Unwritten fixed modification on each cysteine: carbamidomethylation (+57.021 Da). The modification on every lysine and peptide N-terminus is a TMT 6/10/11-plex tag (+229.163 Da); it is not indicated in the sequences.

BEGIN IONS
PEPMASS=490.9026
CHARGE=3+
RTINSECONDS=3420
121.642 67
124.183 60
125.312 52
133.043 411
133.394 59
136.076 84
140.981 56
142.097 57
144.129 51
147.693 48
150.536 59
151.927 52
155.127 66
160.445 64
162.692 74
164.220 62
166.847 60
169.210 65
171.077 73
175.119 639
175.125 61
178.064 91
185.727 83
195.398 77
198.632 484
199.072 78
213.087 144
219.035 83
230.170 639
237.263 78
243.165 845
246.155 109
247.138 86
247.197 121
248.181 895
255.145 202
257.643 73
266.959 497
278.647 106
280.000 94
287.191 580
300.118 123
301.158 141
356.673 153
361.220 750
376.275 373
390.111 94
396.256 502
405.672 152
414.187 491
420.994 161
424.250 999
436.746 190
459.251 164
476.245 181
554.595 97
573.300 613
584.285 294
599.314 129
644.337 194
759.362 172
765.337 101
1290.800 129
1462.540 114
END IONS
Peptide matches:
1. GHCQDAPDSVR | 99%
Bonds covered: 9 of 10
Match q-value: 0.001
Protein match: Sprouty-related, EVH1 domain-containing protein 2 (SPRED2, Q7Z698)
Residues: 324-334
Organism: Homo sapiens
Order not shown by the fragments: S9-V10
Ions assigned:
424.250 b2
361.220 y3
230.170 whole tag
175.119 y1
573.300 y5
287.191 b1
396.256 a2
414.187 b5++
133.043 imm. C(cam)
584.285 b3
644.337 y6
476.245 y4
759.362 y7
356.673 b4++
405.672 b5-NH3++
213.087 internal-PD
300.118 internal-PDS

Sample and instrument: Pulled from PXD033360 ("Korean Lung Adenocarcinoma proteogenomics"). The sample is from Homo sapiens. Sample conditions: material: lung tissue; clinical group: never-smoker lung adenocarcinoma without EGFR or ALK alteration; extract: tryptic peptides, high-pH reversed-phase fraction, global proteome; fraction: 5. Protease for the digest: trypsin. For these measurements the instrument was Q Exactive and fragmentation was done by HCD.